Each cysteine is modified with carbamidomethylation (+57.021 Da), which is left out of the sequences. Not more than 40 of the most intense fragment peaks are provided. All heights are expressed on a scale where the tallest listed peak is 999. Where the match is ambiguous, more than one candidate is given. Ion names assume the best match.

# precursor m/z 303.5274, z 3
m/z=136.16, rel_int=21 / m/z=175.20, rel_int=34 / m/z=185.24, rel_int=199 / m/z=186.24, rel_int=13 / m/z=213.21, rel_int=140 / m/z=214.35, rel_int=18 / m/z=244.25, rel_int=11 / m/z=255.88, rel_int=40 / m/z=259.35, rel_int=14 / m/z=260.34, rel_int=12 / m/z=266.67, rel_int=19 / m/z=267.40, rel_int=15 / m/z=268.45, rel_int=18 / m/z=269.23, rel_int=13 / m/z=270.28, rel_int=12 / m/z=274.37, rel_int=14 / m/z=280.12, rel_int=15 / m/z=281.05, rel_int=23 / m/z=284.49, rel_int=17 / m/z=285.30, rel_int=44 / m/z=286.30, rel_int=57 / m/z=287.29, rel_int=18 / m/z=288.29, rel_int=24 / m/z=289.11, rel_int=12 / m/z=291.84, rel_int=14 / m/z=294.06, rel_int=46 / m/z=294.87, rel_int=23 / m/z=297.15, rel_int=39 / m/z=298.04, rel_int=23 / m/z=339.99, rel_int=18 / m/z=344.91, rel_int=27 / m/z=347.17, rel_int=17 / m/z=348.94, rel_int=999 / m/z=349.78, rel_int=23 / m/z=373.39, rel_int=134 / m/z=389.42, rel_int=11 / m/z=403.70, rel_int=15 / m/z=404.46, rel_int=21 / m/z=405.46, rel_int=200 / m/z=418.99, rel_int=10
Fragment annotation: 175.20 y1 +R, 373.39 y3 +VV, 255.88 y4++ +H, 348.94 y6++ +VS, 405.46 y7++ +I, 213.21 b2 +VI, 185.24 a2
Leading candidate: VIVSHVVR (0.99)
Mods: none; Monoisotopic mass: 907.5603 Da; Precursor error: +0.0 ppm

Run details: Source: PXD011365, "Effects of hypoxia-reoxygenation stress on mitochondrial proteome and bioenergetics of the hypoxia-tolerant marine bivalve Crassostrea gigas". Sampled organism(s): Magallana gigas. Sample details: material: gill mitochondria; extract: phosphoprotein-enriched mitochondrial proteins. Protease: trypsin. Fragment m/z values are accurate only to about 0.5.